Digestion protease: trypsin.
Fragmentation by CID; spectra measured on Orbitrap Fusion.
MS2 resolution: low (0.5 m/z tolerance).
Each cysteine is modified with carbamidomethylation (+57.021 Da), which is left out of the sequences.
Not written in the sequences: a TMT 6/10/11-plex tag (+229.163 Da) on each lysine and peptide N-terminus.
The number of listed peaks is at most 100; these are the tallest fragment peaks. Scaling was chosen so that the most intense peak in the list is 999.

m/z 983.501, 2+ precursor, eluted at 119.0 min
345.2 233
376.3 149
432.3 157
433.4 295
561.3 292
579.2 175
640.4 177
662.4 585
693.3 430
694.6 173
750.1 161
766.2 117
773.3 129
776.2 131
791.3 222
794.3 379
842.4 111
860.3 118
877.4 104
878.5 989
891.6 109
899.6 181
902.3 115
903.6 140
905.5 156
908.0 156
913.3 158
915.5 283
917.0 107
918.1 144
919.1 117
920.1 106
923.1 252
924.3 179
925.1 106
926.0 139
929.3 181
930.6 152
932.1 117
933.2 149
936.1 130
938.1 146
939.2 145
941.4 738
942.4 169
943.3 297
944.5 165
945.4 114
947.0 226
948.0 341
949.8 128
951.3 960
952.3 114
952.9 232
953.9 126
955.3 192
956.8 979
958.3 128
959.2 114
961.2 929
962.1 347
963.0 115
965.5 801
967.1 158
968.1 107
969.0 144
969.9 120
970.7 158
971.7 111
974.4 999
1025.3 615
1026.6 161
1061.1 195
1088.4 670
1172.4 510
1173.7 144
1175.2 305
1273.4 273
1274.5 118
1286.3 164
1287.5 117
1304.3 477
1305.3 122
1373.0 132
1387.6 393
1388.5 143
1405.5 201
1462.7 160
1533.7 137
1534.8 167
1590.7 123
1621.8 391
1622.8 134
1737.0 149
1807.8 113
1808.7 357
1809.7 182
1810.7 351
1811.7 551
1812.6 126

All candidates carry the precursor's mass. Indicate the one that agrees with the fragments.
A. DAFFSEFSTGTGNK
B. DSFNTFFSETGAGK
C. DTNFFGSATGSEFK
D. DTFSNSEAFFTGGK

The answer is B.

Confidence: very high, 99%
Annotated peaks:
| m/z | ion |
|---|---|
| 345.2 | b1 |
| 376.3 | y1 |
| 432.3 | b2 |
| 433.4 | y2 |
| 561.3 | y4 |
| 579.2 | b3 |
| 662.4 | y5 |
| 693.3 | b4 |
| 694.6 | y11(2+) |
| 766.2 | a5 |
| 773.3 | y6-H2O |
| 776.2 | b5-H2O |
| 791.3 | y6 |
| 794.3 | b5 |
| 878.5 | y7 |
| 913.3 | a6 |
| 941.4 | b6 |
| 942.4 | b6 13C |
| 974.4 | prec-H2O(2+) |
| 1025.3 | y8 |
| 1088.4 | b7 |
| 1172.4 | y9 |
| 1304.3 | b9 |
| 1305.3 | b9 13C |
| 1387.6 | y11 |
| 1388.5 | y11 13C |
| 1405.5 | b10 |
| 1462.7 | b11 |
| 1533.7 | b12 |
| 1534.8 | y12 |
| 1590.7 | b13 |
| 1621.8 | y13 |
| 1622.8 | y13 13C |